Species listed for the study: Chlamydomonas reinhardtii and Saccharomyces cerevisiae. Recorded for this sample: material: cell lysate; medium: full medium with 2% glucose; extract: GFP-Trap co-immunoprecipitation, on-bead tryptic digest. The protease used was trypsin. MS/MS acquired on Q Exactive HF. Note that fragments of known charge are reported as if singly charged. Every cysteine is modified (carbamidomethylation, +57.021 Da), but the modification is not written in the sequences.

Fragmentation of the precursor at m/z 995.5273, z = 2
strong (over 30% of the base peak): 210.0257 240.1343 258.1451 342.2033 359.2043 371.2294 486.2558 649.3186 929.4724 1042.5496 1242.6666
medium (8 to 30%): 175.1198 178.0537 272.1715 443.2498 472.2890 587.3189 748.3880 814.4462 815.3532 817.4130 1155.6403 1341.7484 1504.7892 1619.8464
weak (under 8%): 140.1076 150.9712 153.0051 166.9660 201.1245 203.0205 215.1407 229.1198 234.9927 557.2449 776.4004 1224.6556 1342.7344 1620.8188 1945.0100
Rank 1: (carb)-TLLDYVSILDNLDLSPR
Match confidence: highly likely, 90%
Alternatives: -
PTMs: carbamylation on the N-terminus
Chemical formula: C88H144N22O30
Monoisotopic mass: 1989.0419 Da
Intensity explained: 82%
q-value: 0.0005
Source protein: [NU+] prion formation protein 1 (NEW1, Q08972)
Position in protein: 332-348
Protein's organism: Saccharomyces cerevisiae
Precursor neutral mass: 1989.040 Da
Residues the ladder does not order: T1-L2, N11-L12
Peaks accounted for:
| m/z | ion |
|---|---|
| 175.1198 | y1 |
| 201.1245 | int SI |
| 229.1198 | int LD |
| 240.1343 | b2-H2O |
| 258.1451 | b2 |
| 272.1715 | y2 |
| 342.2033 | int LLD |
| 359.2043 | y3 |
| 371.2294 | b3 |
| 472.2890 | y4 |
| 486.2558 | b4 |
| 587.3189 | y5 |
| 649.3186 | b5 |
| 748.3880 | b6 |
| 814.4462 | y7 |
| 817.4130 | b7-H2O |
| 929.4724 | y8 |
| 1042.5496 | y9 |
| 1155.6403 | y10 |
| 1224.6556 | y11-H2O |
| 1242.6666 | y11 |
| 1341.7484 | y12 |
| 1504.7892 | y13 |
| 1619.8464 | y14 |